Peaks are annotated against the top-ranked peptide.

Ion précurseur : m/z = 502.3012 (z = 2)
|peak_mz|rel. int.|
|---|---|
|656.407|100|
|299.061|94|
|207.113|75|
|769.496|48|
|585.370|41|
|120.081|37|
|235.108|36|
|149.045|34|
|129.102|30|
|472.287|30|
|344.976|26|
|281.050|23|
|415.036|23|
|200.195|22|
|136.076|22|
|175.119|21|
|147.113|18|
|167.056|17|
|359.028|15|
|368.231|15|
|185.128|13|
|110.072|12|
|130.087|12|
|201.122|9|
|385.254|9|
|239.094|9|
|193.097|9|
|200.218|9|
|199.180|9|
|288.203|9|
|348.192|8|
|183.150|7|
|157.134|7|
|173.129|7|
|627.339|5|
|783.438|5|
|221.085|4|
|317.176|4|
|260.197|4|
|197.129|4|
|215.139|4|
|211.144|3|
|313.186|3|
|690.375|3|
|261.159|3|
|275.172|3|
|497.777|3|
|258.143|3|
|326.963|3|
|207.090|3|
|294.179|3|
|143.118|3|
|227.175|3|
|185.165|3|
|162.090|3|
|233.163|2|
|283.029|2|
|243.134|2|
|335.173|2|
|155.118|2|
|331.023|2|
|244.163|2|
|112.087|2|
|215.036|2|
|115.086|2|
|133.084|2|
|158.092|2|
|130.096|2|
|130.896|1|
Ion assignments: y1 (175.12) | y2 (288.20) | y3 (385.25) | y4 (472.29) | y5 (585.37) | y6 (656.41) | y7 (769.50) | b2 (235.11) | b3 (348.19) | y1-NH3 (158.09) | y3-NH3 (368.23) | a2 (207.11) | int IA-CO (157.13) | int LS-CO (173.13) | int PL-CO (183.15) | int IA (185.13) | int LS (201.12) | int PL (211.14) | int FI-CO (233.16) | int FI (261.16) | immonium R-NH3 (112.09) | immonium F (120.08)
Suggested sequence: SFIALSPLR - 99%
Formula: C47H78N12O12
Explained intensity: 51%
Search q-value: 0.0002
Protein match: Basement membrane-specific heparan sulfate proteoglycan core protein isoform X32 (LOC409722, A0A7M7MMJ1)
Position in protein: 3378-3386

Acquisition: Sample species: Apis mellifera. The sample was digested using trypsin. Spectra were acquired on Q Exactive.